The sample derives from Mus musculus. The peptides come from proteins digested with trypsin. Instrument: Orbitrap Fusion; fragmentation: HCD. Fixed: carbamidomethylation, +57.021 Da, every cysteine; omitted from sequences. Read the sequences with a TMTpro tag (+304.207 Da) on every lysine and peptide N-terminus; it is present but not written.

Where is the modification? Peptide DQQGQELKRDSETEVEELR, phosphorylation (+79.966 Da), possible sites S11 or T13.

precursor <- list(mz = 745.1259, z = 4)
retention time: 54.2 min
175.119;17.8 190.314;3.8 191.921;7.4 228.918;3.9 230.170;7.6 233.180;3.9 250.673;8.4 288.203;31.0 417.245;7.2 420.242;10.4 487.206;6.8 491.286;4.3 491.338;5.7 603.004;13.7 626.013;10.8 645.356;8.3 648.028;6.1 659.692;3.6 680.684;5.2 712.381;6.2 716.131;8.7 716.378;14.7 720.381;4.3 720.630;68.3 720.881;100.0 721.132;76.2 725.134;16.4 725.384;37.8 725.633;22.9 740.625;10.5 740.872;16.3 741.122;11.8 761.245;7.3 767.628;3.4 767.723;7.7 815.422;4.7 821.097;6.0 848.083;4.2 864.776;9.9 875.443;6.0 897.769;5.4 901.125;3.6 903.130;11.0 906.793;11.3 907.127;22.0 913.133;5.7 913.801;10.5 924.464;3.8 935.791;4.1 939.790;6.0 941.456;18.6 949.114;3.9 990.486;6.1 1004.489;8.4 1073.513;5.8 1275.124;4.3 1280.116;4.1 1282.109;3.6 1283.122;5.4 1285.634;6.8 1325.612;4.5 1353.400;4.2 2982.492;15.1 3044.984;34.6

Agreement with y7 at 875.443 and y8 at 1004.489 is found for S11 but not for T13. site: S11 | peptide: DQQGQELKRDS[+79.9663]ETEVEELR.

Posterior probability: 99%
Explained peaks:
175.119: y1
288.203: y2
417.245: y3
420.242: b1
487.206: int EVEE
603.004: b10^3+
645.356: y5
720.630: precursor-H3PO4^4+
720.881: precursor-H3PO4^4+ isotope
721.132: precursor-H3PO4^4+ 2nd isotope
740.625: precursor-H2O^4+
740.872: precursor-NH3^4+
741.122: precursor-NH3^4+ isotope
875.443: y7
990.486: b6
1004.489: y8
1073.513: y9-H3PO4